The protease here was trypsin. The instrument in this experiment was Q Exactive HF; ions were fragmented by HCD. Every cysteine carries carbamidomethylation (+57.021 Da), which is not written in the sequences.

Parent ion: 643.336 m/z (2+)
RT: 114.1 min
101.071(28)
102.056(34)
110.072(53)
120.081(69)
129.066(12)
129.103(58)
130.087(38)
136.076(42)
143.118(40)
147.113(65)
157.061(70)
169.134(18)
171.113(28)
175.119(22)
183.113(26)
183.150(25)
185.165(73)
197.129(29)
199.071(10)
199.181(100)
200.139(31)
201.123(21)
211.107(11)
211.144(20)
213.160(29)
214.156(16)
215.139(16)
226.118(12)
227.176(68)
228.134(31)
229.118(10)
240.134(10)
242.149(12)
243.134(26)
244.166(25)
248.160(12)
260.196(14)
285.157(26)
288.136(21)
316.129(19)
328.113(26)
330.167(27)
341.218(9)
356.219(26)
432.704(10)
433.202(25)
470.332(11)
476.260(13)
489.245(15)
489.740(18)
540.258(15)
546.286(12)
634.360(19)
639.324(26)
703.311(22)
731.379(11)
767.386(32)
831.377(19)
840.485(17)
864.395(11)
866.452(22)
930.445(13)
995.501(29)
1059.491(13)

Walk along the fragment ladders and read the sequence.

Precursor at m/z 643.336 and 2+, hence neutral mass 1284.657 Da.

y ladder, starting at 19.018 for water plus a proton, read from the C-terminus:
y1 175.119: +156.101 = R
y? 540.258: +365.139 = unidentified residues
y? 703.311: +163.053 = Y
y? 831.377: +128.066 = Q
y? 930.445: +99.068 = V
y? 1059.491: +129.046 = E
The last y ion falls 226.17 short of MH+, which corresponds to possibly L/I + L/I

Reading from the N-terminal end, the b series starts at a proton (1.007):
b2 227.176: +226.169 = possibly L/I + L/I
b3 356.219: +129.043 = E

Putting the steps together: {226.169}EVQY{365.139}R. This is not a full sequence.

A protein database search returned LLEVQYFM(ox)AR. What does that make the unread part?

226.169: LL, 226.168 by calculation
365.139: FM(ox)A, 365.141 by calculation
Calculated mass 1284.654 Da; observed 1284.657 Da.

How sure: confident, 99%
Ion assignments: {"Q immonium": 101.071, "E immonium": 102.056, "F immonium": 120.081, "Y immonium": 136.076, "y1": 175.119, "a2": 199.181, "b2": 227.176, "b3": 356.219, "y4-CH4SO": 476.260, "y4": 540.258, "y5-CH4SO": 639.324, "y5": 703.311, "y6-CH4SO": 767.386, "y6": 831.377, "y7-CH4SO": 866.452, "y7": 930.445, "y8": 1059.491}